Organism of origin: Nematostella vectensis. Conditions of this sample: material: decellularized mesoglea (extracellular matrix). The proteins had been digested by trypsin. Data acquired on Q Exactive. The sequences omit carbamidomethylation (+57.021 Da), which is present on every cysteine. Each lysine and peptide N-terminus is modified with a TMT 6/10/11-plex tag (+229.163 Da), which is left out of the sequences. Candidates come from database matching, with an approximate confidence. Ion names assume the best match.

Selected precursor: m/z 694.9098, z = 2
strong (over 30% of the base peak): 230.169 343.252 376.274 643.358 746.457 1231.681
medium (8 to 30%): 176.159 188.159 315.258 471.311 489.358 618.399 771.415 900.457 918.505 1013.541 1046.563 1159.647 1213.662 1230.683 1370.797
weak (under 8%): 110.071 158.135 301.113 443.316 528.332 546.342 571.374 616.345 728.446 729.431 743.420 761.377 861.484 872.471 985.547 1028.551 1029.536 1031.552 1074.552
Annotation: {"230.169": "cleaved tag", "301.113": "internal QGD", "315.258": "a1", "343.252": "b1", "376.274": "y1", "443.316": "a2", "471.311": "b2", "489.358": "y2", "528.332": "b3", "618.399": "y3", "643.358": "b4", "728.446": "y4-H2O", "729.431": "y4-NH3", "743.420": "a5", "746.457": "y4", "771.415": "b5", "861.484": "y5", "900.457": "b6", "918.505": "y6", "985.547": "a7", "1013.541": "b7", "1028.551": "y7-H2O", "1029.536": "y7-NH3", "1046.563": "y7"}
Top candidate: LQGDQELK
Est. probability: 99%
Other contenders: none found
Calculated monoisotopic mass: 1387.8077 Da | Error: -1.9 ppm | Intensity explained: 68% | Bond coverage: 7 of 7 | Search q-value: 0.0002 | Source protein: phosphoenolpyruvate mutase (NEMVEDRAFT_v1g189422, A7SG07) | Protein's organism: Nematostella vectensis | Residues the ladder does not order: none